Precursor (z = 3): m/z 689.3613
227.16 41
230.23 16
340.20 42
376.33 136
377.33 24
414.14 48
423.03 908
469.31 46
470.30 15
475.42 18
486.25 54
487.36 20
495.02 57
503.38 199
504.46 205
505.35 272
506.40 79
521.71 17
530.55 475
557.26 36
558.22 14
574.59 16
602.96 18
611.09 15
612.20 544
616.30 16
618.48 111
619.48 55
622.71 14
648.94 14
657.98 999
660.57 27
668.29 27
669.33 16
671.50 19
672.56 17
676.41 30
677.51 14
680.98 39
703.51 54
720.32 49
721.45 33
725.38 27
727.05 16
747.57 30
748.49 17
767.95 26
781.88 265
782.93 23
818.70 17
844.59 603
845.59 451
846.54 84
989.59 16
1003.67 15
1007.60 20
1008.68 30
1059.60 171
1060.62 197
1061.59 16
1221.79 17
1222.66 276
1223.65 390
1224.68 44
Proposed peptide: [+229.1629]-SSVPASDDAYPEIEK[+229.1629]
Confidence: 99%
Precursor mass error: -0.0 ppm; Matched intensity: 58%; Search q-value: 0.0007; Order taken from the database: S1-V3, P4-A5, S6-D8
Assigned peaks:
m/z 376.33: y_1
m/z 377.33: y_1+i
m/z 423.03: y_5(2+)
m/z 495.02: b_8(2+)
m/z 503.38: b_3
m/z 504.46: y_6(2+)
m/z 505.35: y_2
m/z 506.40: y_2+i
m/z 530.55: b_9(2+)
m/z 612.20: b_10(2+)
m/z 618.48: y_3
m/z 619.48: y_3+i
m/z 660.57: b_11(2+)
m/z 671.50: b_5
m/z 747.57: y_4
m/z 748.49: y_4+i
m/z 844.59: y_5
m/z 1059.60: b_9
m/z 1060.62: y_7-H2O
m/z 1061.59: y_7-H2O+i
m/z 1222.66: b_10

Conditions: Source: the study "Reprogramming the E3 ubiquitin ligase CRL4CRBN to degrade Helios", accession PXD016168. organism=Homo sapiens. Conditions of this sample: run type: fraction series; strain: Jurkat; material: cells; health: T-cell acute lymphoblastic leukemia cell line; time: 4 hours; tmt channels: vehicle (DMSO) x3, ALV1 1 µM, ALV2 1 µM; fraction: 18. The digest was prepared with trypsin. Fragmentation was carried out by CID, with Orbitrap Fusion Lumos as the instrument. The fragment scans are low resolution (about ±0.5 m/z).